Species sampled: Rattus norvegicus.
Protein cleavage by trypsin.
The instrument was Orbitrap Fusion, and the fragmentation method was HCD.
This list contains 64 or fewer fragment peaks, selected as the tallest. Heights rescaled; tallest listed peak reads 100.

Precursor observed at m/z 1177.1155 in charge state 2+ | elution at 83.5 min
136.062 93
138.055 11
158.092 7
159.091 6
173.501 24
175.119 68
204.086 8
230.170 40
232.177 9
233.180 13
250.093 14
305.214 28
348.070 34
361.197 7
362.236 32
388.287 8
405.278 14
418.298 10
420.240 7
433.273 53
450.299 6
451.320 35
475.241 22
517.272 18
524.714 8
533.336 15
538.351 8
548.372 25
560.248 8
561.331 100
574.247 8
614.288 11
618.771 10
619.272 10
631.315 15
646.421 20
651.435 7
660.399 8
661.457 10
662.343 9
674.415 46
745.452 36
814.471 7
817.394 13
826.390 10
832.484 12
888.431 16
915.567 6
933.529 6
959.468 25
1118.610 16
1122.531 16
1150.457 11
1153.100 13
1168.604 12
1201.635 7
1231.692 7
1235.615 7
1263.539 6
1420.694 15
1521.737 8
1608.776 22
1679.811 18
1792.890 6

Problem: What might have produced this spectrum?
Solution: [TMTpro]-GAQIASTGQLYAAWNGGLDR (prob. 0.99)

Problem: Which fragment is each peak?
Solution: {"y1 +R": 175.12, "y5": 517.27, "y6 +N": 631.32, "y7 +W": 817.39, "y8 +A": 888.43, "y9 +A": 959.47, "y10 +Y": 1122.53, "y11 +L": 1235.62, "y13 +GQ": 1420.69, "y14 +T": 1521.74, "y15 +S": 1608.78, "y16 +A": 1679.81, "y17 +I": 1792.89, "b1 +[TMTpro]-G": 362.24, "b2 +A": 433.27, "b3 +Q": 561.33, "b4 +I": 674.42, "b5 +A": 745.45, "b6 +S": 832.48, "b7 +T": 933.53, "b9 +GQ": 1118.61, "b10 +L": 1231.69, "y1-NH3": 158.09, "y6-NH3": 614.29, "b6-H2O": 814.47, "a2": 405.28, "a3": 533.34, "a4": 646.42, "parent-NH3++": 1168.60, "imm(W)": 159.09, "tag ion": 305.21}

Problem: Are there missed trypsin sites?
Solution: Zero.

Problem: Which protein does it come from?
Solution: Brevican core protein (Bcan, P55068), residues 280 to 299.